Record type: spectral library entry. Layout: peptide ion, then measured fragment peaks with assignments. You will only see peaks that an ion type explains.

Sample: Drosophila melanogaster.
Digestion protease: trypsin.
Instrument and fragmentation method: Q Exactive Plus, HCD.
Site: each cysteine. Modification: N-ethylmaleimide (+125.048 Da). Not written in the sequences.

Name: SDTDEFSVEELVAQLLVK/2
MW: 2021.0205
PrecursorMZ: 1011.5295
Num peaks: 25
147.113 22 y1
217.082 11 DT internal
245.077 14 DE internal
246.182 20 y2
346.125 16 TDE internal
359.266 19 y3
401.131 18 b4-H2O
419.141 18 b4
472.351 24 y4
530.174 20 b5-H2O
548.184 34 b5
600.410 16 y5
671.446 55 y6
677.242 20 b6-H2O
695.254 24 b6
770.515 32 y7
782.288 10 b7
863.341 16 b8-H2O
883.599 32 y8
1002.521 12 precursor-H2O 2+
1141.685 100 y10
1240.755 42 y11
1327.788 89 y12
1474.858 42 y13
1603.899 10 y14
Estimated confidence: 90%